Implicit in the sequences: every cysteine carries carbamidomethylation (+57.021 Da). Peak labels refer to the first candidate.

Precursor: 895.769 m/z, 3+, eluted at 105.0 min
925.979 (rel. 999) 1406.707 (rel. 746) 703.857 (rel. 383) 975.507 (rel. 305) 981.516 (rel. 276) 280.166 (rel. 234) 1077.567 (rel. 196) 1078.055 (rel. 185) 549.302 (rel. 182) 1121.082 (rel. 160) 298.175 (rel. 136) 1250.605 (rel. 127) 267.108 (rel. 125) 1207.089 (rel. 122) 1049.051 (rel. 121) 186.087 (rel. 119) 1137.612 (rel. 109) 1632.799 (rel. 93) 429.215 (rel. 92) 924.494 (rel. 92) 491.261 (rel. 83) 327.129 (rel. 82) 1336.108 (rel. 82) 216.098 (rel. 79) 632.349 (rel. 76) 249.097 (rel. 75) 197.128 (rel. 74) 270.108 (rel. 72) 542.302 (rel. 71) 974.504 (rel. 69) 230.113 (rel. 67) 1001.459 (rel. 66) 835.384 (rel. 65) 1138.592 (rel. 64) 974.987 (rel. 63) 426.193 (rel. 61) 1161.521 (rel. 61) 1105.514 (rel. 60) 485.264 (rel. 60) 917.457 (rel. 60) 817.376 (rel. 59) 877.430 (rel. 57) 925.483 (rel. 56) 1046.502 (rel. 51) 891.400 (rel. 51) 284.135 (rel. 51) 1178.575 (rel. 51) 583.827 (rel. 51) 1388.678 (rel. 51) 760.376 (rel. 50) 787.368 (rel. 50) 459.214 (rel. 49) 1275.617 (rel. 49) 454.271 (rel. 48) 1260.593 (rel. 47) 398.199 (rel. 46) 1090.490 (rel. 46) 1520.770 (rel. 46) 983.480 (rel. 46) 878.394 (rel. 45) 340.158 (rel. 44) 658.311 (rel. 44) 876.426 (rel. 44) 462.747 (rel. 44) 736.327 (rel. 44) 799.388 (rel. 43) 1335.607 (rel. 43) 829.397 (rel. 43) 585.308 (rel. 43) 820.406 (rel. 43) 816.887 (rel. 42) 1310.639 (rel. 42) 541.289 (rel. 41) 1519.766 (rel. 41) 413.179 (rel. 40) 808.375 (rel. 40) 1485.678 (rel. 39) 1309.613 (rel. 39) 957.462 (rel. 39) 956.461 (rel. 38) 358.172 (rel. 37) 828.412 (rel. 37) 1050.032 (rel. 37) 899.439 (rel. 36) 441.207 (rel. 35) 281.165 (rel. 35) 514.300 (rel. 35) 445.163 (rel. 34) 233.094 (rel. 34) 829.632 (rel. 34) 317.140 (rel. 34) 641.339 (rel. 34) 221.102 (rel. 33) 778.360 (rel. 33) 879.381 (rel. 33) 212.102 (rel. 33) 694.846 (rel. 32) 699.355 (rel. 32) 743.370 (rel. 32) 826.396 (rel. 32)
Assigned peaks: y11 2+ at 583.83; y12 2+ +D at 641.34; y16 2+ at 877.43; y17 2+ +P at 925.98; y18 2+ +V at 975.51; y19 2+ +F at 1049.05; y20 2+ +G at 1077.57; y21 2+ +S at 1121.08; y22 2+ +D at 1178.58; y23 2+ +G at 1207.09; y24 2+ +S at 1250.61; b2 +NA at 186.09; b5 +SGD at 445.16; y12-H2O 2+ at 632.35; y17-NH3 2+ at 917.46; ASG internal at 216.10
Likeliest peptide: NASGDSGFVPNNIMDIVRPPESGVGR - probable
Intensity explained: 30% | Bonds covered: 11 of 25

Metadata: Material from Cricetulus griseus was analysed. Experimental condition: strain: CHO-K1 (monoclonal antibody producing); material: cells; medium: SFM-II; treatment: 37 °C (no shift). Digestion protease: trypsin. MS/MS on Orbitrap Eclipse, fragmentation by HCD.